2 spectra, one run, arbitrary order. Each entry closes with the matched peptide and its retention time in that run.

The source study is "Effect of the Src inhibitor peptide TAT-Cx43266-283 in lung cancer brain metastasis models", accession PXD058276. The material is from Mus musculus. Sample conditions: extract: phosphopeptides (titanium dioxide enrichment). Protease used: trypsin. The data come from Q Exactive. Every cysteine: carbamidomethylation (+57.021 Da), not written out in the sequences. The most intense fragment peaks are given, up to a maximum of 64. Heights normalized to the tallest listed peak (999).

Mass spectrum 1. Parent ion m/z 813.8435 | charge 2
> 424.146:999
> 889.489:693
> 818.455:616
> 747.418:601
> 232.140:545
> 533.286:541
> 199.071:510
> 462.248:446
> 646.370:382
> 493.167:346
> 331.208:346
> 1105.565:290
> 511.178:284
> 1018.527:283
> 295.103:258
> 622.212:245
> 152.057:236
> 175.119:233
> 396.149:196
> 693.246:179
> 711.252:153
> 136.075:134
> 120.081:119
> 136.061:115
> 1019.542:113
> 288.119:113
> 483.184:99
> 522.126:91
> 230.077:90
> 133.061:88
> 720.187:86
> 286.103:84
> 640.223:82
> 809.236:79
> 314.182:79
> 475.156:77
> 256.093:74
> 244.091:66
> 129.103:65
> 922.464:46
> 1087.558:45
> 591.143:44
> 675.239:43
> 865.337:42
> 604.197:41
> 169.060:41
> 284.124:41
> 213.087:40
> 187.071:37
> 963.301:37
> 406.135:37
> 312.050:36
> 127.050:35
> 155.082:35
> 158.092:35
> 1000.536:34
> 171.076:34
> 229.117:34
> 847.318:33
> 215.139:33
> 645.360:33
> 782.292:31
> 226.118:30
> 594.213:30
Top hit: (pyro)-QGGS(ph)ESEAATLAMVGR [99%]
Assignments: y(1)-NH3 = 158.092, b(2) = 169.060, y(1) = 175.119, TL internal = 215.139, y(2) = 232.140, SEA internal = 288.119, b(4)-H3PO4 = 295.103, y(3)-NH3 = 314.182, y(3) = 331.208, b(5)-H3PO4 = 424.146, y(4) = 462.248, b(6)-H3PO4 = 511.178, b(5) = 522.126, y(5) = 533.286, b(6)-H2O = 591.143, b(7)-H3PO4 = 640.223, y(6) = 646.370, b(8)-H3PO4 = 711.252, b(7)-H2O = 720.187, y(7) = 747.418, b(9)-H3PO4 = 782.292, b(8) = 809.236, y(8) = 818.455, y(9) = 889.489, b(10)-H2O = 963.301, y(10) = 1018.527, y(11)-H2O = 1087.558, y(11) = 1105.565
Retention time: 67.0 min

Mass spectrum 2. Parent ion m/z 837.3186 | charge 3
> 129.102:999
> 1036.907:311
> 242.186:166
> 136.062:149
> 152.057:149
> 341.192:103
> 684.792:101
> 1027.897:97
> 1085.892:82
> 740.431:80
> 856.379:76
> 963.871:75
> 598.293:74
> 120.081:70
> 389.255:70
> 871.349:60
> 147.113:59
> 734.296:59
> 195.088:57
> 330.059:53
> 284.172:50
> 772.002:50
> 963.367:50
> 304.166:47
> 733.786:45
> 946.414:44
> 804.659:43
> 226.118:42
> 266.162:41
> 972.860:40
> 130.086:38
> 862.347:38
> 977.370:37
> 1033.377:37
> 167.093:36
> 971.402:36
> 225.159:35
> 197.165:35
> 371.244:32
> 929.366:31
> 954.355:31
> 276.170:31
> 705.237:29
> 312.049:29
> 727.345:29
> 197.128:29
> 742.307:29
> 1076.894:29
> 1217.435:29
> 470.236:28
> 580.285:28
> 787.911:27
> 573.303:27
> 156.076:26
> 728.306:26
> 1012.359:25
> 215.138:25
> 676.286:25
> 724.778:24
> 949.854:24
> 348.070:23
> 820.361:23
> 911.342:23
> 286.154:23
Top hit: LKFS(ph)DEEDGRDS(ph)DEEGAEGHK [99%]
Assignments: imm(F) = 120.081, y(1)-H2O = 129.102, y(1)-NH3 = 130.086, y(1) = 147.113, b(2)-NH3 = 225.159, b(2) = 242.186, y(2)-H2O = 266.162, y(2) = 284.172, y(3) = 341.192, b(3)-H2O = 371.244, b(3) = 389.255, y(4) = 470.236, b(5)-H3PO4 = 573.303, y(6)-H2O = 580.285, y(6) = 598.293, y(13)-H3PO4^2 = 684.792, y(13)-H2O^2 = 724.778, y(13)^2 = 733.786, y(14)-H3PO4^2 = 742.307, prec-H3PO4^3 = 804.659, y(8) = 856.379, y(16)-H3PO4^2 = 871.349, b(7) = 929.366, b(8)-H3PO4 = 946.414, y(9) = 971.402, y(19)-H3PO4^2 = 1085.892
Retention time: 33.6 min